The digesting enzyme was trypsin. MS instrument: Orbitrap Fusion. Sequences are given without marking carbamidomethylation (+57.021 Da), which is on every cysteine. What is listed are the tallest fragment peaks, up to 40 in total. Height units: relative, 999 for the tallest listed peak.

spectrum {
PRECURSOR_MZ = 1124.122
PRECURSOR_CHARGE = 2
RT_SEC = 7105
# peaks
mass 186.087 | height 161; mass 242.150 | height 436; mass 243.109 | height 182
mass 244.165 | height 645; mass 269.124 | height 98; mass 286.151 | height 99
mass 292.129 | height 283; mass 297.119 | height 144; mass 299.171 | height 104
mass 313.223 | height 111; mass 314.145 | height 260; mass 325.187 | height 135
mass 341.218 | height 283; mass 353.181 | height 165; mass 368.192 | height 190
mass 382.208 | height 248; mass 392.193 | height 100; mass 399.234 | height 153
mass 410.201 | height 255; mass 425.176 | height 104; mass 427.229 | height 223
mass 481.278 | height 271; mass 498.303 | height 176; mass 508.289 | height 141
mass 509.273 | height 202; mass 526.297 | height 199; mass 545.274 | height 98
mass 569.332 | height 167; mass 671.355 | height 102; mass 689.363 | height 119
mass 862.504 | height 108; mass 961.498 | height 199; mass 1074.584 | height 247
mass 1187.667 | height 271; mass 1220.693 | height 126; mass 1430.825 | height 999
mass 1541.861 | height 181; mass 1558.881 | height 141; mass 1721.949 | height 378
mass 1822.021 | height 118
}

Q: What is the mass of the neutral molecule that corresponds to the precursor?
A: 2246.229 Da; that is (m/z − 1.00728) times 2.

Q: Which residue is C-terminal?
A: Lysine (K)

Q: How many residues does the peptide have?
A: A total of 21 residues.

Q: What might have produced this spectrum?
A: GQGALVYQPLSTGITYQLIPK [0.98]

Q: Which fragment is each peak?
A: 186.087 b2 | 242.150 internal-QL | 243.109 b3 | 244.165 y2 | 286.151 a4 | 292.129 internal-YQ | 297.119 b4-NH3 | 314.145 b4 | 341.218 internal-GALV | 399.234 a5 | 410.201 b5-NH3 | 427.229 b5 | 498.303 a6 | 508.289 b6-H2O | 509.273 b6-NH3 | 526.297 b6 | 569.332 internal-PLSTGI | 671.355 b7-H2O | 689.363 b7 | 862.504 y7 | 1220.693 y11 | 1430.825 y13 | 1541.861 y14-NH3 | 1558.881 y14 | 1721.949 y15